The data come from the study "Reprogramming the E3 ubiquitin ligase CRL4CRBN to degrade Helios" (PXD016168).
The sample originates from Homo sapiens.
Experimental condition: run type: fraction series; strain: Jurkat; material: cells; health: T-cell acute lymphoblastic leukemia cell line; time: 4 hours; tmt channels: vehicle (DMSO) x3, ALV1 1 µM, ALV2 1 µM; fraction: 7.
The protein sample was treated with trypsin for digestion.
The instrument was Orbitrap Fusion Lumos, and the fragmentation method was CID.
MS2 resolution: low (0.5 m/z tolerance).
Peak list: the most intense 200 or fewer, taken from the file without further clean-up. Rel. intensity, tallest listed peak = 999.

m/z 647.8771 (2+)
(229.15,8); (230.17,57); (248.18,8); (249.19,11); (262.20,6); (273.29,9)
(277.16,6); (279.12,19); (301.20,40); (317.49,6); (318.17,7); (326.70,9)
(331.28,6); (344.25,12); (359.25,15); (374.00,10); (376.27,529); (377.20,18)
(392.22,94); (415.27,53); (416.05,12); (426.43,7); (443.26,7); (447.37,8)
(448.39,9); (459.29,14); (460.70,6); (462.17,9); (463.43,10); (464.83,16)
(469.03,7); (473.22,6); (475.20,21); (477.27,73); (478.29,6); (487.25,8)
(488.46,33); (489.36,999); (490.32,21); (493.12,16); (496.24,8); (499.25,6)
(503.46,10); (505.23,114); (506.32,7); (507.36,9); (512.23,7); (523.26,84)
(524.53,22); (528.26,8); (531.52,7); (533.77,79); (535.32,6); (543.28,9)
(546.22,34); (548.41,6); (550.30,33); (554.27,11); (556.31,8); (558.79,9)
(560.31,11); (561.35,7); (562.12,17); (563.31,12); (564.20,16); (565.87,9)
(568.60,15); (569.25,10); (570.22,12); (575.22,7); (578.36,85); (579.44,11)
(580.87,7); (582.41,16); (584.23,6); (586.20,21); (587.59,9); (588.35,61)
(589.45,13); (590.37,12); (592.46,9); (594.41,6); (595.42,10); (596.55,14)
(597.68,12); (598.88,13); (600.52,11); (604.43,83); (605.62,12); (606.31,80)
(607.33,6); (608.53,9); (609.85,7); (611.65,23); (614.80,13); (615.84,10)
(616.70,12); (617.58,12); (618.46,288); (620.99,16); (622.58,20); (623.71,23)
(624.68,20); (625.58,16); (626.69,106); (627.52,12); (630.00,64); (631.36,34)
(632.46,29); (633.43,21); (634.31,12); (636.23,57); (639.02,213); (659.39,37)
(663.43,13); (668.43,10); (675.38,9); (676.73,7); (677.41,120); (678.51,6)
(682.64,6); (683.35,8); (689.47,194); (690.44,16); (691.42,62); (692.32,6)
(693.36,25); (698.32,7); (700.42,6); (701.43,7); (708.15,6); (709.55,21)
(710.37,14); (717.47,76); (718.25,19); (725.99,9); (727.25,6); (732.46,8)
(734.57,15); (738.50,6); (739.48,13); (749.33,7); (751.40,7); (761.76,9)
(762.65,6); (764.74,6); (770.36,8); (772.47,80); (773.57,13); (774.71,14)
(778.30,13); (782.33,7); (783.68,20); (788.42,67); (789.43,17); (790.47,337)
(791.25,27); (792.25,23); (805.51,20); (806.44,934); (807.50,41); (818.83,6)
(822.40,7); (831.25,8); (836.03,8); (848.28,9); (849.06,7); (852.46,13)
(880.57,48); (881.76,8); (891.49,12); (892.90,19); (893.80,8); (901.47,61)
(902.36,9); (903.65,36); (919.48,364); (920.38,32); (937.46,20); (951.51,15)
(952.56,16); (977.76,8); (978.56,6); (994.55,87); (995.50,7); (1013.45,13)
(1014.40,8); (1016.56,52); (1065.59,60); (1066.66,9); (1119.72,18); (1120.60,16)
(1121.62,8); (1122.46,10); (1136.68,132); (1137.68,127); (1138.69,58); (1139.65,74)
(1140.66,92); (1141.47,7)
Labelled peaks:
- y2+, 489.36
- b7+, 806.44
- y1+, 376.27
- b8+, 919.48
- y5+, 790.47
- y3+, 618.46
- prec-H2O++, 639.02
- y4+, 689.47
- b6+, 677.41
- b4+, 505.23
- b3+, 392.22
- a5+, 578.36
- y5-H2O+, 772.47
- b5+, 606.31
- a4+, 477.27
- b7-H2O+, 788.42
- b5-H2O+, 588.35
- b8-H2O+, 901.47
- b7+ isotope, 807.50
- b6-H2O+, 659.39
- y6+, 903.65
- b8+ isotope, 920.38
- y2+ isotope, 490.32
- y1+ isotope, 377.20
- b7-H2O+ isotope, 789.43
- y4+ isotope, 690.44
- b5-H2O+ isotope, 589.45
- y5-H2O+ isotope, 773.57
- b8-H2O+ isotope, 902.36
- b4+ isotope, 506.32
- b5+ isotope, 607.33
- b6+ isotope, 678.51
Peptide matches:
#1 LDYITAEIK[+229.1629] [firm]
Mods: a TMT 6/10/11-plex tag on K9 | Calculated monoisotopic mass: 1293.7383 Da | Error: +1.0 ppm | Matched intensity: 61% | Cleavages seen: 6 of 8 | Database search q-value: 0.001 | Protein's organism: Homo sapiens | Order not shown by the fragments: L1-Y3